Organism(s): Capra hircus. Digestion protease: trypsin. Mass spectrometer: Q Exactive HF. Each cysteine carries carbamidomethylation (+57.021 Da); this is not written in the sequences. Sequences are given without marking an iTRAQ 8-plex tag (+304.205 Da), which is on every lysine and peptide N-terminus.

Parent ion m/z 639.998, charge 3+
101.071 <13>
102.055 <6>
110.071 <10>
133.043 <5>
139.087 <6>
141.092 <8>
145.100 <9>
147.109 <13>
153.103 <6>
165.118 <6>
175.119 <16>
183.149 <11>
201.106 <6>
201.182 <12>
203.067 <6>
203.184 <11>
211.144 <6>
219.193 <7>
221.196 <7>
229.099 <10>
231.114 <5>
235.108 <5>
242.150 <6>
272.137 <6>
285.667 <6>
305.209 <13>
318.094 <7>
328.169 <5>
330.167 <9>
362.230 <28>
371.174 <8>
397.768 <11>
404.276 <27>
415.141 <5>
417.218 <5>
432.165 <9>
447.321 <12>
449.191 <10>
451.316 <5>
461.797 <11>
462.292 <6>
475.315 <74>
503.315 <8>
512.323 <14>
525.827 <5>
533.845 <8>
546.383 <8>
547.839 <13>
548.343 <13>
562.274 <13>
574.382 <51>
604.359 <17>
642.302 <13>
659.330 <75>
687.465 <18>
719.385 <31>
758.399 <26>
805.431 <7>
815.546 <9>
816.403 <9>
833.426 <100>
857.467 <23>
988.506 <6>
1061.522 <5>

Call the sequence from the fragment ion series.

Precursor: m/z 639.998; charge: 3+; neutral mass: 1916.972 Da.

From a start of water plus a proton (19.018), the y ions read from the C-terminal end:
y1 175.119: +156.101 = R
y3 449.191: +274.072 = possibly C(+57.02) + N (order not shown)
y4 562.274: +113.083 = L/I
y5 659.330: +97.056 = P
y6 758.399: +99.069 = V
y7 857.467: +99.068 = V
y8 988.506: +131.039 = M
What is left from the last y ion to MH+: 929.47 = a gap of unknown composition

In the b series, reading runs from the N-terminus and begins at a proton (1.007):
b1 362.230: +361.223 = G with the terminal +304.21
b2 475.315: +113.085 = L/I
b3 604.359: +129.044 = E
b4 719.385: +115.026 = D
b5 833.426: +114.041 = N
b7 1061.522: +228.096 = possibly D + L/I, or E + V, or M + P, or N + N (order not shown)

b 833.426 plus y 988.506 differs from the neutral mass plus two protons by 97.05 = P

Sequence with mass gaps: GLEDNPMVVPL<274.072>R. Any L could be I.

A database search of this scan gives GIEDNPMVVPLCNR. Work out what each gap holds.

Gap 274.072 -> C(cam)N (274.074)
Its calculated mass is 1916.976 Da, and the precursor gives 1916.972.

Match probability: 99%
Annotation: 102.055 = imm(E) | 133.043 = imm(C(cam)) | 175.119 = y1 | 183.149 = internal-PL-CO | 201.106 = internal-PM-CO | 211.144 = internal-PL | 229.099 = internal-PM | 231.114 = internal-MV | 272.137 = y2-NH3 | 305.209 = tag ion | 328.169 = internal-PMV | 330.167 = y5²⁺ | 362.230 = b1 | 371.174 = internal-PLC | 432.165 = y3-NH3 | 447.321 = a2 | 449.191 = y3 | 475.315 = b2 | 562.274 = y4 | 604.359 = b3 | 642.302 = y5-NH3 | 659.330 = y5 | 719.385 = b4 | 758.399 = y6 | 805.431 = a5 | 816.403 = b5-NH3 | 833.426 = b5 | 857.467 = y7 | 988.506 = y8 | 1061.522 = b7